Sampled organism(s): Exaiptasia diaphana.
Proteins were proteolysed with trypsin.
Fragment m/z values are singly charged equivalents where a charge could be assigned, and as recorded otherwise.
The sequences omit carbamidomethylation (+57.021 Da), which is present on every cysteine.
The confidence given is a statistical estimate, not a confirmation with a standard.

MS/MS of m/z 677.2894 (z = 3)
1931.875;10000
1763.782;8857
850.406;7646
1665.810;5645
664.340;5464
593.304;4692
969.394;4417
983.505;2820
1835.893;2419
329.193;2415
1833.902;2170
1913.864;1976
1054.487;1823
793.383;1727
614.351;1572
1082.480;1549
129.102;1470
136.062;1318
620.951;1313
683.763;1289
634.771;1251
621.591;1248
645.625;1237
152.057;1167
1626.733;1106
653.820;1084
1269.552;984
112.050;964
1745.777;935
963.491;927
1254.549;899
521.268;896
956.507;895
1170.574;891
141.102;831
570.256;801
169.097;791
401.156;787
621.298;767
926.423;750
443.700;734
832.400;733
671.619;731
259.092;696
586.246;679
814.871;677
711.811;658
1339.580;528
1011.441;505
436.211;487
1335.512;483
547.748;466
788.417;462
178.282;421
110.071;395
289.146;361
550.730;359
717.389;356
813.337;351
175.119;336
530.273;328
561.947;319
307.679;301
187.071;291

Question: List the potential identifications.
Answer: APHVRDS(ph)GS(ph)IGEATYPGR - 99%

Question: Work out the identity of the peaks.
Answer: y16-H3PO4 (1763.782) | y8 (850.406) | y6 (664.340) | y5 (593.304) | b9-H3PO4 (969.394) | y3 (329.193) | y7 (793.383) | b10-H3PO4 (1082.480) | b12++ (683.763) | b12-H3PO4++ (634.771) | y15-H3PO4 (1626.733) | y9 (963.491) | a2 (141.102) | b11-H3PO4++ (570.256) | b2 (169.097) | y8-H2O (832.400) | precursor-NH3+++ (671.619) | b13-H3PO4 (1339.580) | immonium H (110.071) | y1 (175.119) | int(GE) (187.071)

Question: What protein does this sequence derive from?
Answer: G-protein coupled receptors family 1 profile domain-containing protein (A0A913X7H3), residues 353 to 370.

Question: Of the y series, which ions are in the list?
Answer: y1, y3, y5, y6, y7, y8 and y9.